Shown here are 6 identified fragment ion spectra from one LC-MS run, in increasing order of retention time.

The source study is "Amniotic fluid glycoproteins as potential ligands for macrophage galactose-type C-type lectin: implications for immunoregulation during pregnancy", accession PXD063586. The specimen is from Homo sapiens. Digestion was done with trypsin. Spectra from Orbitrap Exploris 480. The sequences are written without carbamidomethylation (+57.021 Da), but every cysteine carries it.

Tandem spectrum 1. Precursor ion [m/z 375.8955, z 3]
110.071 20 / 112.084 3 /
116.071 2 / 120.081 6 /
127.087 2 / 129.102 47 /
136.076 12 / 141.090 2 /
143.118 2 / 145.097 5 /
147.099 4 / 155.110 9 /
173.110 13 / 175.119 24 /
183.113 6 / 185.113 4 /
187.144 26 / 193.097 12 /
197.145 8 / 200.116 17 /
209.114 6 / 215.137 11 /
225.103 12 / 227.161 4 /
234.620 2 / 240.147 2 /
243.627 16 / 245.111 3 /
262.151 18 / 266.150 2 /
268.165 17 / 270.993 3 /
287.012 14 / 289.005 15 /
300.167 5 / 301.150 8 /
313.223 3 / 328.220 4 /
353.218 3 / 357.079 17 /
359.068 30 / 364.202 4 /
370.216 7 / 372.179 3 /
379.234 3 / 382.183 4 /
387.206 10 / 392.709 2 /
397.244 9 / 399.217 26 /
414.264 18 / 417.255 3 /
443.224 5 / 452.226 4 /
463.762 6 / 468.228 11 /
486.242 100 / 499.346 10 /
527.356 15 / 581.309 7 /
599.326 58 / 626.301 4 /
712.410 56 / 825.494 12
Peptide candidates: {"KATILISHSR": "99%"}
Fragment annotation:
110.071 20 (imm H) / 112.084 3 (?) /
116.071 2 (?) / 120.081 6 (?) /
127.087 2 (?) / 129.102 47 (?) /
136.076 12 (?) / 141.090 2 (?) /
143.118 2 (?) / 145.097 5 (?) /
147.099 4 (?) / 155.110 9 (?) /
173.110 13 (?) / 175.119 24 (y1) /
183.113 6 (b2-NH3) / 185.113 4 (?) /
187.144 26 (internal TI-CO) / 193.097 12 (?) /
197.145 8 (?) / 200.116 17 (?) /
209.114 6 (?) / 215.137 11 (internal TI) /
225.103 12 (?) / 227.161 4 (?) /
234.620 2 (y4-H2O++) / 240.147 2 (?) /
243.627 16 (y4++) / 245.111 3 (?) /
262.151 18 (y2) / 266.150 2 (?) /
268.165 17 (?) / 270.993 3 (?) /
287.012 14 (?) / 289.005 15 (?) /
300.167 5 (y5++) / 301.150 8 (?) /
313.223 3 (?) / 328.220 4 (?) /
353.218 3 (?) / 357.079 17 (?) /
359.068 30 (?) / 364.202 4 (?) /
370.216 7 (?) / 372.179 3 (?) /
379.234 3 (?) / 382.183 4 (y3-NH3) /
387.206 10 (?) / 392.709 2 (?) /
397.244 9 (b4-NH3) / 399.217 26 (?) /
414.264 18 (?) / 417.255 3 (?) /
443.224 5 (?) / 452.226 4 (?) /
463.762 6 (?) / 468.228 11 (y4-H2O) /
486.242 100 (y4) / 499.346 10 (?) /
527.356 15 (b5) / 581.309 7 (?) /
599.326 58 (y5) / 626.301 4 (?) /
712.410 56 (y6) / 825.494 12 (y7)

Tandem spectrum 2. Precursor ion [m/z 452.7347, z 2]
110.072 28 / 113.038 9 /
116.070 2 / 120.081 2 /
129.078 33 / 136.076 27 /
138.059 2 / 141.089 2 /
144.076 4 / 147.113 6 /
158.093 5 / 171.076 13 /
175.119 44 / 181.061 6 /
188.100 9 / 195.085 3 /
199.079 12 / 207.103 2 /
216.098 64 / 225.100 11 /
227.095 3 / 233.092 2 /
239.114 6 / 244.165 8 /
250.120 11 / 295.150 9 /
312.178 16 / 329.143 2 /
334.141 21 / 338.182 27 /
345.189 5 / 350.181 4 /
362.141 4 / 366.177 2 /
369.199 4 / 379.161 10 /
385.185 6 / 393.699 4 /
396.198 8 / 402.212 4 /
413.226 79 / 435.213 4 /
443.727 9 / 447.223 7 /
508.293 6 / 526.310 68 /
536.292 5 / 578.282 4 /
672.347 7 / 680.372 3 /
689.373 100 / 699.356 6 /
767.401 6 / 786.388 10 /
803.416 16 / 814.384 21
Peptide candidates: {"TNYLTHR": "99%"}
Fragment annotation:
110.072 28 (imm H) / 113.038 9 (?) /
116.070 2 (?) / 120.081 2 (?) /
129.078 33 (?) / 136.076 27 (imm Y) /
138.059 2 (?) / 141.089 2 (?) /
144.076 4 (?) / 147.113 6 (?) /
158.093 5 (y1-NH3) / 171.076 13 (?) /
175.119 44 (y1) / 181.061 6 (?) /
188.100 9 (a2) / 195.085 3 (?) /
199.079 12 (?) / 207.103 2 (?) /
216.098 64 (b2) / 225.100 11 (?) /
227.095 3 (?) / 233.092 2 (?) /
239.114 6 (internal TH) / 244.165 8 (?) /
250.120 11 (?) / 295.150 9 (y2-NH3) /
312.178 16 (y2) / 329.143 2 (?) /
334.141 21 (?) / 338.182 27 (?) /
345.189 5 (y5++) / 350.181 4 (?) /
362.141 4 (?) / 366.177 2 (?) /
369.199 4 (?) / 379.161 10 (b3) /
385.185 6 (?) / 393.699 4 (y6-NH3++) /
396.198 8 (y3-NH3) / 402.212 4 (y6++) /
413.226 79 (y3) / 435.213 4 (?) /
443.727 9 (prec-H2O++) / 447.223 7 (?) /
508.293 6 (?) / 526.310 68 (y4) /
536.292 5 (?) / 578.282 4 (?) /
672.347 7 (y5-NH3) / 680.372 3 (?) /
689.373 100 (y5) / 699.356 6 (?) /
767.401 6 (?) / 786.388 10 (y6-NH3) /
803.416 16 (y6) / 814.384 21 (?)

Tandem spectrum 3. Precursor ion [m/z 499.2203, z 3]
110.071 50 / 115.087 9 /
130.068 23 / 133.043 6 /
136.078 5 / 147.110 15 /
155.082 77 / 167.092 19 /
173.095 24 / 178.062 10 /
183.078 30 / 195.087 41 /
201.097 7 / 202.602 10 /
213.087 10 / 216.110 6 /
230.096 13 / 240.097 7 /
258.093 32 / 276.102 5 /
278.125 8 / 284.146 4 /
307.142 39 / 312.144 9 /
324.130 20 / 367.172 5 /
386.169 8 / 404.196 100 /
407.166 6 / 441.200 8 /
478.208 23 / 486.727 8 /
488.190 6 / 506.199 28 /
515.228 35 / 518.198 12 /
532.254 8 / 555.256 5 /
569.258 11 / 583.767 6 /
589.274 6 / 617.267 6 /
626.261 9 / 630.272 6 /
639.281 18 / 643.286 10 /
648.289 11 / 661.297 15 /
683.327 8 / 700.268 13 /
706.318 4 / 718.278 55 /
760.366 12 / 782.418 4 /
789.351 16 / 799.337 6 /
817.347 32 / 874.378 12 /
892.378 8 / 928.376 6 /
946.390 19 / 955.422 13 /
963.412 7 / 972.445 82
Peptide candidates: {"EAEGHPDVEQPCK": "99%"}
Fragment annotation:
110.071 50 (imm H) / 115.087 9 (?) /
130.068 23 (?) / 133.043 6 (imm C(cam)) /
136.078 5 (?) / 147.110 15 (y1) /
155.082 77 (?) / 167.092 19 (internal GH-CO) /
173.095 24 (a2) / 178.062 10 (?) /
183.078 30 (b2-H2O) / 195.087 41 (internal GH) /
201.097 7 (?) / 202.602 10 (y3++) /
213.087 10 (internal PD) / 216.110 6 (?) /
230.096 13 (internal PC-CO) / 240.097 7 (?) /
258.093 32 (internal PC) / 276.102 5 (?) /
278.125 8 (?) / 284.146 4 (?) /
307.142 39 (y2) / 312.144 9 (?) /
324.130 20 (internal EGH) / 367.172 5 (?) /
386.169 8 (?) / 404.196 100 (y3) /
407.166 6 (internal GHPD) / 441.200 8 (internal PDVE) /
478.208 23 (y8-NH3++) / 486.727 8 (y8++) /
488.190 6 (?) / 506.199 28 (b5-H2O) /
515.228 35 (y4-NH3) / 518.198 12 (?) /
532.254 8 (y4) / 555.256 5 (y9++) /
569.258 11 (internal PDVEQ) / 583.767 6 (y10++) /
589.274 6 (?) / 617.267 6 (?) /
626.261 9 (?) / 630.272 6 (?) /
639.281 18 (y11-H2O++) / 643.286 10 (y5-H2O) /
648.289 11 (y11++) / 661.297 15 (y5) /
683.327 8 (?) / 700.268 13 (?) /
706.318 4 (?) / 718.278 55 (b7-H2O) /
760.366 12 (y6) / 782.418 4 (?) /
789.351 16 (?) / 799.337 6 (?) /
817.347 32 (b8-H2O) / 874.378 12 (?) /
892.378 8 (?) / 928.376 6 (?) /
946.390 19 (b9-H2O) / 955.422 13 (y8-NH3) /
963.412 7 (?) / 972.445 82 (y8)

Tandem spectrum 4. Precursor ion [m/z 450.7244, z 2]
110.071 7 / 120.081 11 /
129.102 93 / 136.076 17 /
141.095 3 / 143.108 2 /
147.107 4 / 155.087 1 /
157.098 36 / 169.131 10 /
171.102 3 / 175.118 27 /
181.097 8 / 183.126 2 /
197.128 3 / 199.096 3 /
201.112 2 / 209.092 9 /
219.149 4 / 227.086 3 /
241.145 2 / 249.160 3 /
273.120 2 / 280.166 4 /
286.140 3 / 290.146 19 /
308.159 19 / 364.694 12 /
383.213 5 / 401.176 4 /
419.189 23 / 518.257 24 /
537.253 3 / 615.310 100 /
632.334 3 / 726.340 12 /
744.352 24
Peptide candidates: {"GVEPVEDR": "99%"}
Fragment annotation:
110.071 7 (?) / 120.081 11 (?) /
129.102 93 (a2) / 136.076 17 (?) /
141.095 3 (?) / 143.108 2 (?) /
147.107 4 (?) / 155.087 1 (?) /
157.098 36 (b2) / 169.131 10 (?) /
171.102 3 (?) / 175.118 27 (y1) /
181.097 8 (?) / 183.126 2 (?) /
197.128 3 (internal PV) / 199.096 3 (?) /
201.112 2 (?) / 209.092 9 (?) /
219.149 4 (?) / 227.086 3 (?) /
241.145 2 (?) / 249.160 3 (?) /
273.120 2 (y2-NH3) / 280.166 4 (?) /
286.140 3 (b3) / 290.146 19 (y2) /
308.159 19 (y5++) / 364.694 12 (?) /
383.213 5 (?) / 401.176 4 (y3-H2O) /
419.189 23 (y3) / 518.257 24 (y4) /
537.253 3 (?) / 615.310 100 (y5) /
632.334 3 (?) / 726.340 12 (?) /
744.352 24 (y6)

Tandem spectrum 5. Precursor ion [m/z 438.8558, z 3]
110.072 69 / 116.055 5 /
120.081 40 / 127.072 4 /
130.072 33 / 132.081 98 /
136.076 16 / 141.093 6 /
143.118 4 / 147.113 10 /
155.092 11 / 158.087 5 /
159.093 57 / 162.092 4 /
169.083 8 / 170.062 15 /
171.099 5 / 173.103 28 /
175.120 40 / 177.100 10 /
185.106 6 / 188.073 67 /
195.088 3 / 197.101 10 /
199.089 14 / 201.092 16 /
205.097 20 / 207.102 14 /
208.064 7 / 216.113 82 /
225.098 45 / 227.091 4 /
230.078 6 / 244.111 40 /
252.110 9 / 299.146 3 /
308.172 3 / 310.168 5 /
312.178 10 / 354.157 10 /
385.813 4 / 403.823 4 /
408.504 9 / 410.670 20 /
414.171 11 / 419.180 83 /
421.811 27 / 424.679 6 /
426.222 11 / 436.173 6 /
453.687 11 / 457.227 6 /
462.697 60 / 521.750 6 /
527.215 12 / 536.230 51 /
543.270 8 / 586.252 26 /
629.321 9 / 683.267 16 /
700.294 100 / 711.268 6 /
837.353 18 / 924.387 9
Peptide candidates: {"GWFSHNCNHR": "99%"}
Fragment annotation:
110.072 69 (imm H) / 116.055 5 (?) /
120.081 40 (imm F) / 127.072 4 (?) /
130.072 33 (?) / 132.081 98 (?) /
136.076 16 (?) / 141.093 6 (?) /
143.118 4 (?) / 147.113 10 (?) /
155.092 11 (?) / 158.087 5 (?) /
159.093 57 (imm W) / 162.092 4 (?) /
169.083 8 (?) / 170.062 15 (?) /
171.099 5 (?) / 173.103 28 (?) /
175.120 40 (y1) / 177.100 10 (?) /
185.106 6 (?) / 188.073 67 (?) /
195.088 3 (?) / 197.101 10 (internal SH-CO) /
199.089 14 (?) / 201.092 16 (?) /
205.097 20 (?) / 207.102 14 (?) /
208.064 7 (?) / 216.113 82 (a2) /
225.098 45 (internal SH) / 227.091 4 (?) /
230.078 6 (?) / 244.111 40 (b2) /
252.110 9 (internal HN) / 299.146 3 (?) /
308.172 3 (?) / 310.168 5 (?) /
312.178 10 (y2) / 354.157 10 (?) /
385.813 4 (?) / 403.823 4 (?) /
408.504 9 (?) / 410.670 20 (y6-NH3++) /
414.171 11 (?) / 419.180 83 (y6++) /
421.811 27 (?) / 424.679 6 (?) /
426.222 11 (y3) / 436.173 6 (b7-H2O++) /
453.687 11 (y7-H2O++) / 457.227 6 (?) /
462.697 60 (y7++) / 521.750 6 (?) /
527.215 12 (?) / 536.230 51 (y8++) /
543.270 8 (?) / 586.252 26 (y4) /
629.321 9 (?) / 683.267 16 (y5-NH3) /
700.294 100 (y5) / 711.268 6 (?) /
837.353 18 (y6) / 924.387 9 (y7)

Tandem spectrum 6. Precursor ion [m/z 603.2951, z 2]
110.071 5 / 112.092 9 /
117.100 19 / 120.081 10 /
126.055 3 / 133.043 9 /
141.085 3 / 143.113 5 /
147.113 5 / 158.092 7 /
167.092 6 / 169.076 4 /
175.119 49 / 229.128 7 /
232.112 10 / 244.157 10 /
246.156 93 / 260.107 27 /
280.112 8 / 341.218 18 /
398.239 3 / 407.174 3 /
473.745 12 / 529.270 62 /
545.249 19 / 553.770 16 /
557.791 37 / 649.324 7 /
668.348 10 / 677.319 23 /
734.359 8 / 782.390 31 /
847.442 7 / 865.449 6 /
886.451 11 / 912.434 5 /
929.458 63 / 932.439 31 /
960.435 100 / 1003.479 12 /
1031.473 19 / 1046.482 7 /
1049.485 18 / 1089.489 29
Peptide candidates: {"VCFNRPGEAR": "99%"}
Fragment annotation:
110.071 5 (?) / 112.092 9 (?) /
117.100 19 (?) / 120.081 10 (imm F) /
126.055 3 (?) / 133.043 9 (imm C(cam)) /
141.085 3 (?) / 143.113 5 (?) /
147.113 5 (?) / 158.092 7 (y1-NH3) /
167.092 6 (?) / 169.076 4 (?) /
175.119 49 (y1) / 229.128 7 (y2-NH3) /
232.112 10 (a2) / 244.157 10 (?) /
246.156 93 (y2) / 260.107 27 (b2) /
280.112 8 (?) / 341.218 18 (?) /
398.239 3 (?) / 407.174 3 (b3) /
473.745 12 (y8++) / 529.270 62 (y5) /
545.249 19 (y9-NH3++) / 553.770 16 (?) /
557.791 37 (?) / 649.324 7 (a5) /
668.348 10 (y6-NH3) / 677.319 23 (b5) /
734.359 8 (?) / 782.390 31 (y7-NH3) /
847.442 7 (?) / 865.449 6 (?) /
886.451 11 (?) / 912.434 5 (?) /
929.458 63 (y8-NH3) / 932.439 31 (a8) /
960.435 100 (b8) / 1003.479 12 (a9) /
1031.473 19 (b9) / 1046.482 7 (?) /
1049.485 18 (?) / 1089.489 29 (y9-NH3)